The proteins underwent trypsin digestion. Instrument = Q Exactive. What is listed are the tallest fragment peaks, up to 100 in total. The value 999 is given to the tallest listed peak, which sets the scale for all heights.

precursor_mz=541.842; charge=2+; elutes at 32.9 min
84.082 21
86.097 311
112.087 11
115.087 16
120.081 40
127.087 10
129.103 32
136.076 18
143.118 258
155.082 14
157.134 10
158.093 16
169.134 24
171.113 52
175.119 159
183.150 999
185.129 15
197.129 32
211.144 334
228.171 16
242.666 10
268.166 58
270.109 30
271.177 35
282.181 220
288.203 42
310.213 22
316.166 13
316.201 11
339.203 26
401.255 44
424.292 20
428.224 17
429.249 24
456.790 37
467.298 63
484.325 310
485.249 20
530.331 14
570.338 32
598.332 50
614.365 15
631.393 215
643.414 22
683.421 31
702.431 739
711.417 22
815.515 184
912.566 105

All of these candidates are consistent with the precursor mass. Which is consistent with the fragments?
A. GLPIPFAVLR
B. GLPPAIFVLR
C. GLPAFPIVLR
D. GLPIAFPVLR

Answer: D

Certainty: 99%
Ions assigned:
86.10,Imm-L/I
112.09,Imm-R-NH3
120.08,Imm-F
143.12,a2+
157.13,int(IA-CO)
158.09,y1-NH3+
169.13,int(PV-CO)
171.11,b2+
175.12,y1+
183.15,int(LP-CO)
185.13,int(IA)
197.13,int(PV)
211.14,int(LP)
268.17,b3+
271.18,y2-NH3+
282.18,int(PIA)
288.20,y2+
310.21,int(PVL)
316.17,int(AFP)
316.20,y5++
429.25,int(PIAF)
456.79,y8++
467.30,y4-NH3+
484.33,y4+
614.37,y5-NH3+
631.39,y5+
702.43,y6+
815.52,y7+
912.57,y8+